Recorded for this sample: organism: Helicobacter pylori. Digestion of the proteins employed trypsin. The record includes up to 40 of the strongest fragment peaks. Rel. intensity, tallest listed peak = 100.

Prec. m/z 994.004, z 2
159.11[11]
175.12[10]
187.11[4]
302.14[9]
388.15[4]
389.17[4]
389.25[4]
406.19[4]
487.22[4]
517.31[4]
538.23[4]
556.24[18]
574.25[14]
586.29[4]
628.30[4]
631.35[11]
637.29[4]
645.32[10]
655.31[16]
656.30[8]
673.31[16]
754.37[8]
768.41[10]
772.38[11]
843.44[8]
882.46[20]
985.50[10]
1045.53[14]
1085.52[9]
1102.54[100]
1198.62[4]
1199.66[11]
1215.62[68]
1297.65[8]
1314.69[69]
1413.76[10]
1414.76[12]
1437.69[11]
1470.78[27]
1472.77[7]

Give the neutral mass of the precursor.
The value is 1985.993 Da, the product of (m/z − 1.00728) and 2.

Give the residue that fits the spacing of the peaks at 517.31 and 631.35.
Between the peaks lies a gap of 114.04, matching asparagine (N), for which the residue mass is 114.04.

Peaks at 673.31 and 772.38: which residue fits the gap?
Gap: 99.07 | Match: valine (V) | Residue mass: 99.07

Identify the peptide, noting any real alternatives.
SVDSQGVVIGYNHNQTLR
Match confidence: 99%

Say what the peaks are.
| m/z | ion |
|---|---|
| 1102.54 | y9 |
| 1314.69 | y11 |
| 1215.62 | y10 |
| 1470.78 | y13 |
| 882.46 | y7 |
| 556.24 | b6-H2O |
| 673.31 | b7 |
| 655.31 | b7-H2O |
| 1045.53 | y8 |
| 574.25 | b6 |
| 1414.76 | y12 M+1 |
| 631.35 | y5 |
| 772.38 | b8 |
| 159.11 | a2 |
| 985.50 | p-NH3++ |
| 768.41 | y6 |
| 645.32 | a7 |
| 175.12 | y1 |
| 1413.76 | y12 |
| 302.14 | b3 |
| 1085.52 | y9-NH3 |
| 754.37 | b8-H2O |
| 1297.65 | y11-NH3 |
| 843.44 | y15++ |
| 517.31 | y4 |
| 187.11 | b2 |
| 389.17 | b4 |
| 389.25 | y3 |
| 388.15 | int DSQG |